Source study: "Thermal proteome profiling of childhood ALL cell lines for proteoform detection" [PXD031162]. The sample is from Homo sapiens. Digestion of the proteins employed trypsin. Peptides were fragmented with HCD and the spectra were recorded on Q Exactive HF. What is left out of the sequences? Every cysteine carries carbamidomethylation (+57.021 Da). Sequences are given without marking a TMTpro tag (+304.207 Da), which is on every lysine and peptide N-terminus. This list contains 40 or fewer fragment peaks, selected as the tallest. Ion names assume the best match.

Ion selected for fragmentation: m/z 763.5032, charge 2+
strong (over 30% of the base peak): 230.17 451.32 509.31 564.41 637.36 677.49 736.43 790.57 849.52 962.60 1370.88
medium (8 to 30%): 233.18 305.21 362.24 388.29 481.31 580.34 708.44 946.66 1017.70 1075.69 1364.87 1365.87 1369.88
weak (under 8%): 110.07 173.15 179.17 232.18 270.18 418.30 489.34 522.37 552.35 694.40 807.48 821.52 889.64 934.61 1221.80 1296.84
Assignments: 451.32 [y1] | 564.41 [y2] | 677.49 [y3] | 790.57 [y4] | 889.64 [y5] | 946.66 [y6] | 1017.70 [y7] | 362.24 [b1] | 509.31 [b2] | 580.34 [b3] | 637.36 [b4] | 736.43 [b5] | 849.52 [b6] | 962.60 [b7] | 1075.69 [b8] | 481.31 [a2] | 552.35 [a3] | 708.44 [a5] | 821.52 [a6] | 934.61 [a7] | 270.18 [int GVI] | 305.21 [intact tag]
Likeliest peptide: GFAGVILIK
Estimated probability: 0.99
Mass error: +1.9 ppm; Intensity explained: 76%; Bonds covered: 8 of 8; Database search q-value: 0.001; Species: Homo sapiens; Observed mass: 1524.992 Da